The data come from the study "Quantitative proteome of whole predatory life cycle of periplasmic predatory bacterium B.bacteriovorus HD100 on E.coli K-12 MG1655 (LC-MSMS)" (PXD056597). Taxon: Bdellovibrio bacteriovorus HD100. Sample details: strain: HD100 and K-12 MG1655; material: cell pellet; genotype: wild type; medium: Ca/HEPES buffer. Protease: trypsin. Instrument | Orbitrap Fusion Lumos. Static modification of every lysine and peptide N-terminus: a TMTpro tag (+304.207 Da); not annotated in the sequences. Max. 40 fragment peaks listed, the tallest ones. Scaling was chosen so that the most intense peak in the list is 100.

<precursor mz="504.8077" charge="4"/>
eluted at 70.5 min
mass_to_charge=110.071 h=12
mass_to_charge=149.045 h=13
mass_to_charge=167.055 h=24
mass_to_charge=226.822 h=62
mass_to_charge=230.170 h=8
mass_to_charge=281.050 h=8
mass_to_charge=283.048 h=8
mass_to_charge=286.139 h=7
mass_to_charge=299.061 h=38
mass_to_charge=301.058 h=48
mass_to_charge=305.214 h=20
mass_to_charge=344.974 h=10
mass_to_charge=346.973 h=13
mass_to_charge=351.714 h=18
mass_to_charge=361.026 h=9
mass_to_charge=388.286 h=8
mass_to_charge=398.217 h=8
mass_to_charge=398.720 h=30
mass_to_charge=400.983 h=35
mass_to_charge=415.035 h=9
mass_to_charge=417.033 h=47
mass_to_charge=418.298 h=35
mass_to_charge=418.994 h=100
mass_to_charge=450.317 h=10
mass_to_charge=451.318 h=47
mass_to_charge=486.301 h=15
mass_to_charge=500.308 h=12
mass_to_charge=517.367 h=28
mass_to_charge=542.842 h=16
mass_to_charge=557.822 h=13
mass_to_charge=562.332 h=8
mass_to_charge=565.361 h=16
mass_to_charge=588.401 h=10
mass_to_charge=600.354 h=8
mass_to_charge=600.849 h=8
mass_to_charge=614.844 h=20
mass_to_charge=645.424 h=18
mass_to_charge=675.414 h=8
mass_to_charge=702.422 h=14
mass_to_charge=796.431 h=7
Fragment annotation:
mz,ion
110.071,H immonium
286.139,int(DLG)
305.214,tag ion
351.714,y3++
418.298,b1
451.318,y1
486.301,y6++
500.308,precursor-H2O++++
517.367,b2
542.842,y7++
565.361,y2
588.401,b3
600.354,y8++
645.424,b4
702.422,y3
Assignment: LVAGATDLGVLHNK (99%)
Modifications: only the fixed ones | Mass error: -0.4 ppm | Bond coverage: 10 of 13 | Protein match: Xanthine dehydrogenase (xdhA, Q6MJY3) | Location: 228-241 | Species: Bdellovibrio bacteriovorus | Neutral mass: 2015.202 Da | Residues whose order the peaks leave open: A5-T6, G9-L11